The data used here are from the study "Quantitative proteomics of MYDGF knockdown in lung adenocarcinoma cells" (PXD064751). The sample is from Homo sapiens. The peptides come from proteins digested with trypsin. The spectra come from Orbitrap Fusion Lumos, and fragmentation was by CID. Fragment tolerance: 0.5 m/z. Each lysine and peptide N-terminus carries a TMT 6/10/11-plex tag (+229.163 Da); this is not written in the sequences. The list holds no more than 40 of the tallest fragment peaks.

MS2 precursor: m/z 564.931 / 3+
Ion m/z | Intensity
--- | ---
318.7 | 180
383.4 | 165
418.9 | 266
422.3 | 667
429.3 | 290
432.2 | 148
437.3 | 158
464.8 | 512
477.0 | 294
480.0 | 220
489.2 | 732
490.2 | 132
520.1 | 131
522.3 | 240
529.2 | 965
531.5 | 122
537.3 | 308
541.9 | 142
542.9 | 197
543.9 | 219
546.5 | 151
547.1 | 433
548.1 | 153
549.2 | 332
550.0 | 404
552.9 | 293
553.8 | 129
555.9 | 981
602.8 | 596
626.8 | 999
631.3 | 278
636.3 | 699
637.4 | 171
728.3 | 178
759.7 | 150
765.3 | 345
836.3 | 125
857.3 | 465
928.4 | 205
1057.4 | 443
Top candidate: DGYYEAEFGQER - 0.99
Formula: C72[13C]4H106N17[15N]O26; Theoretical neutral mass: 1691.7630 Da; Intensity explained: 54%; Protein's organism: Homo sapiens
Assignments: 529.2 = b7++, 489.2 = y4+, 636.3 = y5+, 602.8 = b8++, 464.8 = b6++, 857.3 = b5+, 1057.4 = b7+, 765.3 = y6+, 537.3 = a3+, 429.3 = b5++, 631.3 = b9++, 418.9 = y7++, 928.4 = b6+, 318.7 = y5++, 728.3 = b4+, 637.4 = y5+ isotope, 383.4 = y6++, 759.7 = b11++, 432.2 = y3+, 490.2 = y4+ isotope, 836.3 = y7+